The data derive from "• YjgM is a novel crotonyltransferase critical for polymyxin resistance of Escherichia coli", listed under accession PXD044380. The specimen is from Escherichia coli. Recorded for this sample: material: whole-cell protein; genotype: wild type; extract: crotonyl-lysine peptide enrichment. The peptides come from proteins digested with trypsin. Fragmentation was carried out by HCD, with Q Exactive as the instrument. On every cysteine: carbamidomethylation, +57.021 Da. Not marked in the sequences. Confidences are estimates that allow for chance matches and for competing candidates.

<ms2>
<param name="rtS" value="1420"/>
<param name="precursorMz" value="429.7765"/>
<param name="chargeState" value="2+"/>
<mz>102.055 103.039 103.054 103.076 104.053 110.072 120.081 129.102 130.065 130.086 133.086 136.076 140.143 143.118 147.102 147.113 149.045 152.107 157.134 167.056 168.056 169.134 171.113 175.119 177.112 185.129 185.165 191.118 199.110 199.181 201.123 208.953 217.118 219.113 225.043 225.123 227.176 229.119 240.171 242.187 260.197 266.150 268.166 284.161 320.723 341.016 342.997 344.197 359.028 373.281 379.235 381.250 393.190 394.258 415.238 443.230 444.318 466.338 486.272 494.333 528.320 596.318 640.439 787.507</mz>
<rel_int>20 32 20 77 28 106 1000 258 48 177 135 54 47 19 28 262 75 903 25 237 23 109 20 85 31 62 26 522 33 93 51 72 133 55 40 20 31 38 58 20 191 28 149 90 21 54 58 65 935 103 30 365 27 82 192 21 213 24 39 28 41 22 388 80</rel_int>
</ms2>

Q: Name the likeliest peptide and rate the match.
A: AFK[Crotonyl]ALLK
Confidence: near certain
Other possibilities: none in contention

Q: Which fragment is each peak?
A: 120.08 imm. F | 129.10 y1-H2O | 130.09 y1-NH3 | 147.11 y1 | 191.12 a2 | 219.11 b2 | 242.19 y2-H2O | 260.20 y2 | 320.72 y5²⁺ | 373.28 y3 | 381.25 internal K[Crotonyl]AL | 394.26 y6²⁺ | 415.24 b3 | 444.32 y4 | 486.27 b4 | 494.33 internal K[Crotonyl]ALL | 528.32 internal FK[Crotonyl]AL | 640.44 y5 | 787.51 y6

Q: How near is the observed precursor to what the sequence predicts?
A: Calc. m/z 429.7760, error +1.1 ppm.

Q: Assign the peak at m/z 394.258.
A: Assignment for m/z 394.258: y6²⁺, i.e. the last 6 residues (FKALLK), charge 2+.

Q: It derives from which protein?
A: Arginine repressor (argR, P0A6D1), residues 13 to 19.

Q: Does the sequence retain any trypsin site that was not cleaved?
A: None were missed.